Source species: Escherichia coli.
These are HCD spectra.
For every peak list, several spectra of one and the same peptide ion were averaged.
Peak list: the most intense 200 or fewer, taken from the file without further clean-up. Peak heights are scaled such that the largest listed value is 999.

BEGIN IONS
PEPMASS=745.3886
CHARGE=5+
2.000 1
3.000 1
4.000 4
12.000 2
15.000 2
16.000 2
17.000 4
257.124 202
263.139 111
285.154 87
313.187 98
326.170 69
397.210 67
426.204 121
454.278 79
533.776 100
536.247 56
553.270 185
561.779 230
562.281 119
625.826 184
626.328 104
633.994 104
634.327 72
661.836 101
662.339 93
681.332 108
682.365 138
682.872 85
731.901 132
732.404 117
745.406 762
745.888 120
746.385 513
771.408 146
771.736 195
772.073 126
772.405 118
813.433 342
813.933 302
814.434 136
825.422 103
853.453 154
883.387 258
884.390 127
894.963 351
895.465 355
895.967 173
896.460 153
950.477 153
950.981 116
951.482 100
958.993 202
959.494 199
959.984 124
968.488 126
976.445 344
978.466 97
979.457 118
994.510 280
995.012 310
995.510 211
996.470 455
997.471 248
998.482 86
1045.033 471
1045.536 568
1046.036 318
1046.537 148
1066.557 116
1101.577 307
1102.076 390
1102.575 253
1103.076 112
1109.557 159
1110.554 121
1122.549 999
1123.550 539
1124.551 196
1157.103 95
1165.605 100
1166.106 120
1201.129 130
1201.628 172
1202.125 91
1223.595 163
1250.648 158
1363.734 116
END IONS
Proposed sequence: AGQPAQQSDLINVAQLTAQYYVLKPEAGNAEHAVK (confidence 0.99)
Calculated mass: 3721.9064 Da | Bond coverage: 21 of 34
Ions assigned: {"257.12": "b3", "263.14": "int. YV", "285.15": "int. NVA", "313.19": "int. AQL", "426.20": "int. YYV", "454.28": "y4", "536.25": "b6-NH3", "553.27": "b6", "561.78": "y11(2+)", "562.28": "y11(2+)+i", "625.83": "y12(2+)", "626.33": "y12(2+)+i", "681.33": "b7", "682.37": "y13(2+)", "682.87": "y13(2+)+i", "731.90": "y14(2+)", "732.40": "y14(2+)+i", "813.43": "y15(2+)", "813.93": "y15(2+)+i", "814.43": "y15(2+)+2i", "825.42": "y8", "883.39": "b9", "884.39": "b9+i", "894.96": "y16(2+)", "895.47": "y16(2+)+i", "895.97": "y16(2+)+2i", "896.46": "y16(2+)+3i", "950.48": "y17-NH3(2+)", "950.98": "y17-NH3(2+)+i", "951.48": "y17-NH3(2+)+2i", "958.99": "y17(2+)", "959.49": "y17(2+)+i", "959.98": "y17(2+)+2i", "968.49": "a10", "978.47": "b10-H2O", "979.46": "b10-H2O+i", "994.51": "y18(2+)", "995.01": "y18(2+)+i", "995.51": "y18(2+)+2i", "996.47": "b10", "997.47": "b10+i", "998.48": "b10+2i", "1045.03": "y19(2+)", "1045.54": "y19(2+)+i", "1046.04": "y19(2+)+2i", "1046.54": "y19(2+)+3i", "1101.58": "y20(2+)", "1102.08": "y20(2+)+i", "1102.58": "y20(2+)+2i", "1103.08": "y20(2+)+3i", "1109.56": "b11", "1110.55": "b11+i", "1122.55": "y11", "1123.55": "y11+i", "1124.55": "y11+2i", "1157.10": "y21-NH3(2+)", "1165.61": "y21(2+)", "1166.11": "y21(2+)+i", "1201.13": "y22(2+)", "1201.63": "y22(2+)+i", "1202.13": "y22(2+)+2i", "1223.60": "b12", "1250.65": "y12", "1363.73": "y13"}